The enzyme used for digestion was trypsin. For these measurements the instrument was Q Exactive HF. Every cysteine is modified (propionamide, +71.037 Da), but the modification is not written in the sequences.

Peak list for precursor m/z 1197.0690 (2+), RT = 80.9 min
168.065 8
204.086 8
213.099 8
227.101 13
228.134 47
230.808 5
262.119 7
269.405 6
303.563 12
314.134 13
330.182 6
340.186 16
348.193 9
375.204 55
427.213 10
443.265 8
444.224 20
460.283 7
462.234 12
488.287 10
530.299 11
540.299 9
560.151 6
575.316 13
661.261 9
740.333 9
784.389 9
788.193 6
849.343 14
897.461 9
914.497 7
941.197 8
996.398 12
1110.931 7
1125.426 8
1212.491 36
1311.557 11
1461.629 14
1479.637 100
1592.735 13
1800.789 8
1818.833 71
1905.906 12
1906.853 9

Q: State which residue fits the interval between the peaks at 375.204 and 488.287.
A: They sit 113.083 apart, and that matches leucine or isoleucine (L/I) (residue mass 113.084).

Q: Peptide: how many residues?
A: 22 residues long.

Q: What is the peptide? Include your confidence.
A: LNFLSPELPAVSEFSTSETMGH - confident

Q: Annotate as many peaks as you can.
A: y2 = 213.099 | internal PE = 227.101 | b2 = 228.134 | internal NF = 262.119 | internal SPE = 314.134 | internal FLS-H2O = 330.182 | internal PEL = 340.186 | internal FLS = 348.193 | b3 = 375.204 | internal NFLS = 462.234 | b4 = 488.287 | b5 = 575.316 | y6 = 661.261 | y14 2+ = 740.333 | b7-NH3 = 784.389 | y8 = 849.343 | b8-NH3 = 897.461 | b8 = 914.497 | y9 = 996.398 | y11 = 1212.491 | y12 = 1311.557 | y14-H2O = 1461.629 | y14 = 1479.637 | y15 = 1592.735 | y17-H2O = 1800.789 | y17 = 1818.833